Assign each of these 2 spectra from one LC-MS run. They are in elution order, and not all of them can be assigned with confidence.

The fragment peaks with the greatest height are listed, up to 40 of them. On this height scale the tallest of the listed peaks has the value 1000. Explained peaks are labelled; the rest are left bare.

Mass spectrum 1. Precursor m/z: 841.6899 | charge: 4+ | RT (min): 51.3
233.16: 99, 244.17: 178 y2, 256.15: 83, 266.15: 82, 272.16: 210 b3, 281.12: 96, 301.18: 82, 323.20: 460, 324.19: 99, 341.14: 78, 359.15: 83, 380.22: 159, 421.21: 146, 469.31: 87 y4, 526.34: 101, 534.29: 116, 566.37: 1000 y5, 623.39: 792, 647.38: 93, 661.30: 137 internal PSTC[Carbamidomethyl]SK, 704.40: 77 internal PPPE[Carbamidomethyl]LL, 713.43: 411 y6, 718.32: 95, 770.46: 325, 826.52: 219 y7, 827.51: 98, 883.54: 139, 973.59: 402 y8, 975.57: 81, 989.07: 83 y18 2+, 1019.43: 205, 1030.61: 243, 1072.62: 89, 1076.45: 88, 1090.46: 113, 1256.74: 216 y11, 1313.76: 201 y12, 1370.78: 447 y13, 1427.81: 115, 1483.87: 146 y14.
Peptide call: TVAPSTC[Carbamidomethyl]SKPTC[Carbamidomethyl]PPPE[Carbamidomethyl]LLGGPSVFIFPPKPK
Posterior probability: 35%
Could also be: other - 65%

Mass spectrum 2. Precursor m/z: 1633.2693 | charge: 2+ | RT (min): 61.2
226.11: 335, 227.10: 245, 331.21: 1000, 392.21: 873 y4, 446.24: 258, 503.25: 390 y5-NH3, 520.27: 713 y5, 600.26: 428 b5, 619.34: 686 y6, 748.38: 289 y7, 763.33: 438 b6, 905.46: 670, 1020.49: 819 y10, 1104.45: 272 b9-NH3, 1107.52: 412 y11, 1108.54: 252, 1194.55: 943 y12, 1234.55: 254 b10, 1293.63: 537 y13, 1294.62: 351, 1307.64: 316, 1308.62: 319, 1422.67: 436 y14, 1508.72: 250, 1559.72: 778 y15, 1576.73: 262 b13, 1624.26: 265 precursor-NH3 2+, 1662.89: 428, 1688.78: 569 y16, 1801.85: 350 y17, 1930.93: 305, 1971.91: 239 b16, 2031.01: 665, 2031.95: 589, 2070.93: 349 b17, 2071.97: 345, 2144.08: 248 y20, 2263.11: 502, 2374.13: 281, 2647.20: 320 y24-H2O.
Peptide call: DIENQYETQITQIEHEVSSSGQEVQSSAK selected as M+1
Posterior probability: 80%
Could also be: DIENQYETQITQ[Deamidated]IEHEVSSSGQEVQSSAK - 10%
A deamidated peptide is hard to tell from a heavier isotope of the unmodified one.

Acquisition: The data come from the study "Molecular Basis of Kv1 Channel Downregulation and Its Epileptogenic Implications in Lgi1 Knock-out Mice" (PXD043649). Organism(s): Mus musculus. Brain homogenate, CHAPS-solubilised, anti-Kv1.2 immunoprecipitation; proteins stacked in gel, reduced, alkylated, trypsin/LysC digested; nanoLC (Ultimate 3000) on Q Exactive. Conditions of this sample: extract: anti-Kv1.2 immunoprecipitate (CHAPS-solubilised). The proteins underwent trypsin digestion. Instrument: Q Exactive.